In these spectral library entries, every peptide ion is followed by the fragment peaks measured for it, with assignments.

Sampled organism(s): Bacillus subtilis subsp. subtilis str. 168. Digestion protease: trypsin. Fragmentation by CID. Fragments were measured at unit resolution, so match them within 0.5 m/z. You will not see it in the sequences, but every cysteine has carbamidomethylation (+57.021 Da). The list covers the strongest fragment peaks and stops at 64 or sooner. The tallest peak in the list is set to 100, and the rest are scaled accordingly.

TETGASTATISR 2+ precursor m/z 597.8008
• 231.10: 11 "b2"
• 232.15: 5
• 262.13: 5 "y2"
• 298.26: 4
• 372.31: 5
• 424.25: 4
• 442.32: 9 "b5-18"
• 460.31: 9 "b5"
• 464.58: 4
• 473.82: 11 "y10-18^2+"
• 476.36: 9 "y4"
• 480.37: 9
• 482.77: 18 "y10^2+"
• 499.38: 13
• 509.41: 5
• 512.89: 4
• 518.33: 5
• 521.63: 4
• 529.37: 8 "y5-18 or b6-18"
• 530.54: 14
• 545.08: 4
• 547.28: 15 "b6"
• 553.44: 4
• 560.79: 5
• 562.42: 4
• 566.74: 5
• 570.65: 7
• 574.63: 4
• 575.69: 4
• 579.62: 37
• 580.43: 16
• 581.42: 14
• 585.01: 4
• 586.22: 4
• 588.16: 42
• 588.98: 92 "precursor-18^2+"
• 589.86: 4
• 607.44: 6
• 648.42: 12 "y6"
• 678.44: 10
• 679.41: 4
• 680.45: 4
• 691.70: 4
• 699.49: 4
• 704.77: 8
• 710.65: 100
• 735.51: 27 "y7"
• 747.52: 15
• 753.40: 18
• 806.53: 14 "y8"
• 807.50: 4 "y8 13C"
• 809.60: 4
• 823.63: 4
• 863.61: 18 "y9"
• 878.53: 12
• 879.53: 4
• 935.59: 10
• 936.55: 7
• 961.53: 5
• 964.66: 40 "y10"
• 965.64: 5 "y10 13C"
• 1064.62: 13
• 1065.74: 8
• 1066.69: 4
Confidence: 99%

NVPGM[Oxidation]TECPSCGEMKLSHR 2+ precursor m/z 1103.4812
• 468.24: 1
• 640.75: 2
• 771.65: 2 "y6"
• 772.51: 2
• 853.09: 1
• 888.48: 2
• 906.66: 1
• 917.05: 2
• 920.55: 2
• 936.46: 1
• 949.26: 2
• 951.65: 1
• 953.14: 1
• 956.30: 6
• 956.99: 3
• 957.84: 4 "y8"
• 965.21: 53
• 966.05: 13
• 967.39: 3
• 975.22: 1
• 979.65: 1
• 982.47: 2
• 988.34: 13 "y17-18^2+"
• 989.13: 7
• 995.67: 1
• 997.21: 100 "y17^2+"
• 997.95: 35
• 1013.18: 2
• 1014.70: 3
• 1020.49: 1
• 1026.38: 3
• 1046.54: 3 "y18^2+"
• 1049.78: 2
• 1054.44: 3
• 1056.19: 1
• 1057.29: 1
• 1063.00: 13
• 1063.81: 10
• 1071.78: 77
• 1072.55: 22
• 1077.14: 1
• 1085.77: 6
• 1086.70: 5
• 1087.69: 1
• 1117.60: 2
• 1301.80: 9 "y11"
• 1302.69: 8 "y11 13C"
• 1435.69: 1
• 1436.82: 1
• 1461.82: 8 "y12"
• 1462.75: 6 "y12 13C"
• 1463.87: 3
• 1481.61: 1
• 1576.85: 2
• 1591.12: 3
• 1691.77: 1
• 1692.82: 2
• 1791.34: 1
• 1807.87: 2 "b16"
• 1896.80: 1
• 1929.80: 1
• 1992.93: 1
• 1993.89: 1
• 1995.02: 1
Confidence: 95%

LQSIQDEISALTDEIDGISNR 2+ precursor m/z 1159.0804
• 376.33: 19 "y3"
• 546.40: 40 "y5"
• 547.43: 11 "y5 13C"
• 661.50: 33 "y6"
• 668.57: 8 "b6-17"
• 774.50: 23 "y7"
• 799.55: 8
• 903.54: 15 "y8"
• 927.61: 8 "b8"
• 939.57: 10
• 1018.65: 40 "y9"
• 1019.72: 20 "y9 13C"
• 1030.55: 9
• 1050.37: 8
• 1058.81: 10
• 1067.73: 13 "b10-18"
• 1069.72: 10
• 1074.01: 12
• 1085.54: 12 "b10"
• 1086.79: 10
• 1094.46: 11
• 1106.98: 9
• 1115.78: 13
• 1119.75: 93 "y10"
• 1120.66: 30 "y10 13C"
• 1141.06: 19
• 1142.15: 10
• 1198.83: 11 "b11"
• 1211.90: 9
• 1232.75: 81 "y11"
• 1233.71: 43 "y11 13C"
• 1245.65: 15
• 1246.42: 11
• 1299.95: 13 "b12"
• 1303.81: 40 "y12"
• 1304.82: 25 "y12 13C"
• 1305.80: 12
• 1309.91: 10
• 1354.51: 9
• 1379.83: 8
• 1390.80: 100 "y13"
• 1391.80: 64 "y13 13C"
• 1392.81: 12
• 1397.72: 13 "b13-17"
• 1414.75: 16 "b13"
• 1503.93: 34 "y14"
• 1504.93: 10 "y14 13C"
• 1543.94: 10 "b14"
• 1610.76: 9
• 1633.05: 11 "y15"
• 1634.12: 20
• 1639.02: 12 "b15-18"
• 1656.89: 14 "b15"
• 1748.02: 19 "y16"
• 1749.03: 14 "y16 13C"
• 1755.13: 9
• 1772.07: 25 "b16"
• 1773.15: 13 "b16 13C"
• 1860.06: 15
• 1876.13: 12 "y17"
• 1877.12: 10 "y17 13C"
• 1925.23: 11
• 1942.04: 12 "b18"
• 1943.16: 17
Confidence: 99%